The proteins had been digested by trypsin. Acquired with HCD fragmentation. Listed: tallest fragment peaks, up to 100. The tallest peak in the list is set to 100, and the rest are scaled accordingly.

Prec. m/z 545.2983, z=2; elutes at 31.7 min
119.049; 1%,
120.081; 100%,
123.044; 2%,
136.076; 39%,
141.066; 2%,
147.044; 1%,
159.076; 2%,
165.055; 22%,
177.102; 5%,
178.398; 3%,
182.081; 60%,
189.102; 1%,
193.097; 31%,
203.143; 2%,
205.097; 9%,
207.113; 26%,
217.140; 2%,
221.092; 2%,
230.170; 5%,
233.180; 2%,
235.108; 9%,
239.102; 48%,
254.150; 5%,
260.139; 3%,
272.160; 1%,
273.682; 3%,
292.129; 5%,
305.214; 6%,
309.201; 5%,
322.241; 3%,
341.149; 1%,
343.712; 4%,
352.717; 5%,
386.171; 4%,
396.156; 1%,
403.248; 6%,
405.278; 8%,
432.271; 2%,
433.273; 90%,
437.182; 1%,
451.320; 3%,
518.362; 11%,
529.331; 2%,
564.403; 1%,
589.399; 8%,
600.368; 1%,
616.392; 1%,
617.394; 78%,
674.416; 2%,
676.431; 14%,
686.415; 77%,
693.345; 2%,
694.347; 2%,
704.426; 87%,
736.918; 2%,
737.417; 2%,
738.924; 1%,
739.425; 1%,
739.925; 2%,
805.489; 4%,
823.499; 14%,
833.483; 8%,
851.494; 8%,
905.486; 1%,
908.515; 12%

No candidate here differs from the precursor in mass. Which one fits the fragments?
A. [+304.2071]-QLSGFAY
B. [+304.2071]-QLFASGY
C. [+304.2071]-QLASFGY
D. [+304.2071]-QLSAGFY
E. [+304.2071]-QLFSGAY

Answer: C, [+304.2071]-QLASFGY. How many b and y ions does each candidate match? 3 for A, 5 for B, 8 for C, 5 for D and 3 for E.

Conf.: probable
Peaks accounted for: Imm-F (120.081), b1 (433.273), b4 (704.426), b3 (617.394), b4-H2O (686.415), y1 (182.081), y2 (239.102), Imm-Y (136.076), int. SF-CO (207.113), a5 (823.499), a4 (676.431), b6 (908.515), a2 (518.362), int. SF (235.108), int. FG (205.097), b5-H2O (833.483), a1 (405.278), a3 (589.399), b5 (851.494), whole tag (305.214), int. FG-CO (177.102), int. LAS-H2O (254.150), int. SFG (292.129), y3 (386.171), b2-NH3 (529.331), int. AS-H2O (141.066), y2-H2O (221.092), int. AS (159.076), int. LAS (272.160), b3-NH3 (600.368)